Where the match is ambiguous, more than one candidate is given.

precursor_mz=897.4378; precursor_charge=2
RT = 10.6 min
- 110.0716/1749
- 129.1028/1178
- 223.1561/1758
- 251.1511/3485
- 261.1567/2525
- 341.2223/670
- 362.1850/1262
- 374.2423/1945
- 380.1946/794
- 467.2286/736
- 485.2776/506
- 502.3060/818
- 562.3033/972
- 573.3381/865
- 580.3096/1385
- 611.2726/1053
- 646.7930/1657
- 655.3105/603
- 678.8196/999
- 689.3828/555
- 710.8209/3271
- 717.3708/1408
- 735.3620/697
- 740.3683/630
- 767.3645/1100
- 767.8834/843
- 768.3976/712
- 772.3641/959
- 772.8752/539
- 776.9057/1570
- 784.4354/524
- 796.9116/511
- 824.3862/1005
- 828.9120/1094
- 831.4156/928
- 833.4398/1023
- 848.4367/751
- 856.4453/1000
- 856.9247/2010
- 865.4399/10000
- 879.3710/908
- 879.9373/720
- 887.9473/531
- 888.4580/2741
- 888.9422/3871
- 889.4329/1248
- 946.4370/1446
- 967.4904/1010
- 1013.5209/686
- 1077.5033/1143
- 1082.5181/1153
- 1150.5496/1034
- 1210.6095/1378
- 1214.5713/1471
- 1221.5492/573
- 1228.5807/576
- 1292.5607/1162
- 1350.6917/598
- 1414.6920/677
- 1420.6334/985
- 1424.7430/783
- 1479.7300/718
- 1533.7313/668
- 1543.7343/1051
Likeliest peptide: HLESLHNDM[+15.9949]QAQLNK (very high, 99%)
Formula: C74H120N24O26S
Monoisotopic mass: 1792.8526 Da
Intensity explained: 67%
Bond coverage: 13 of 14
Protein's organism: Nitratidesulfovibrio vulgaris
Residues whose order the peaks leave open: M9-Q10
Marked peaks:
  261.1567 y2
  374.2423 y3
  502.3060 y4
  573.3381 y5
  848.4367 y7
  1077.5033 y9
  1214.5713 y10
  1414.6920 y12
  1543.7343 y13
  772.3641 y13²⁺
  828.9120 y14²⁺
  251.1511 b2
  380.1946 b3
  467.2286 b4
  580.3096 b5
  717.3708 b6
  831.4156 b7
  946.4370 b8
  1221.5492 b10
  611.2726 b10²⁺
  1292.5607 b11
  646.7930 b11²⁺
  1420.6334 b12
  710.8209 b12²⁺
  1533.7313 b13
  767.3645 b13²⁺
  824.3862 b14²⁺
  129.1028 y1-H2O
  485.2776 y4-NH3
  784.4354 y7-CH4SO
  1350.6917 y12-CH4SO
  1479.7300 y13-CH4SO
  740.3683 y13-CH4SO²⁺
  796.9116 y14-CH4SO²⁺
  362.1850 b3-H2O
  562.3033 b5-H2O
  1228.5807 b11-CH4SO
  223.1561 a2
  865.4399 p-CH4SO²⁺
  110.0716 imm(H)
Probable second peptide in the scan: KIQTLKDKEEVYGSR/2 at m/z 897.50, with y8 967.4904, y9 1082.5181, y10 1210.6095, y12 1424.7430

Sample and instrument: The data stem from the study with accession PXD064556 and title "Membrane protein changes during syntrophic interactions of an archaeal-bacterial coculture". Species listed for the study: Nitratidesulfovibrio vulgaris str. Hildenborough and Methanococcus maripaludis S2. The sample: material: whole cells; medium: CCMA medium, anaerobic, 37 °C; time: stationary phase. Digestion of the proteins employed trypsin. Fragmentation by HCD; spectra measured on Orbitrap Exploris 480.